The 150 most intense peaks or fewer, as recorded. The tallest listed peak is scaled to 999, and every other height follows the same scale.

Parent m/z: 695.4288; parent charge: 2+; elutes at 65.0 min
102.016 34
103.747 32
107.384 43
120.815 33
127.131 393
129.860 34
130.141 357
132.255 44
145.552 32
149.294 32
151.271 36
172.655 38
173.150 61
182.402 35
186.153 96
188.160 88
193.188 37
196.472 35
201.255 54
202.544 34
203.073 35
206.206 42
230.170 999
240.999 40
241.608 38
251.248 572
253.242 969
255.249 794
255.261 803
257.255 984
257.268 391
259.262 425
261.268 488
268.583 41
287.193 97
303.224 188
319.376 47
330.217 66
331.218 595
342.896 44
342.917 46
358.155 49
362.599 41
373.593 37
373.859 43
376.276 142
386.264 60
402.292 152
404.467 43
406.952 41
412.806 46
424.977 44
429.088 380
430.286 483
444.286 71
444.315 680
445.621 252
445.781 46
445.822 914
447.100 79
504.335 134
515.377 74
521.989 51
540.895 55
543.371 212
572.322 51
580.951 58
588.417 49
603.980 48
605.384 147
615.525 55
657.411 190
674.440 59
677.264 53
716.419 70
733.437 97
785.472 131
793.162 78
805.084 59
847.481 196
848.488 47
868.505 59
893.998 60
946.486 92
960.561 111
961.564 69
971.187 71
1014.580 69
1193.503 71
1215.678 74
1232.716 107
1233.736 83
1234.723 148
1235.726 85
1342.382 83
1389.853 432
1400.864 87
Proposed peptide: [TMT6plex]-TVINQTQK[TMT6plex]
Posterior probability: 0.99
Alternatives: none found
Modifications: a TMT 6/10/11-plex tag on the N-terminus and a TMT 6/10/11-plex tag on K8 | Formula: C55[13C]8H110N14[15N]2O18 | Error: +2.7 ppm | Share of listed intensity explained: 32% | Bonds covered: 7 of 7 | Cleavage: one end was not made by the enzyme
Matched peaks: 230.170 is tag ion, 331.218 is b1, 430.286 is b2, 1389.853 is precursor, 127.131 is tag reporter, 130.141 is tag reporter, 543.371 is b3, 847.481 is y5, 657.411 is b4, 303.224 is a1, 402.292 is a2, 605.384 is y3, 376.276 is y1, 504.335 is y2, 785.472 is b5, 960.561 is y6, 733.437 is y4, 515.377 is a3, 716.419 is y4-NH3, 961.564 is y6 isotope, 1014.580 is b7, 868.505 is b6-H2O, 848.488 is y5 isotope

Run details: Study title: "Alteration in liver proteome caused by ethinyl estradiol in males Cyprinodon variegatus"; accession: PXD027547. The sample is from Cyprinodon variegatus. Conditions of this sample: run type: fraction series; material: liver; sex: male; TMT mix: 5 ethinyl estradiol 100 ng/L pools and 5 solvent control (DMSO) pools; time: 7 days exposure. Proteolysis was carried out with trypsin. Data were collected on LTQ Orbitrap Elite.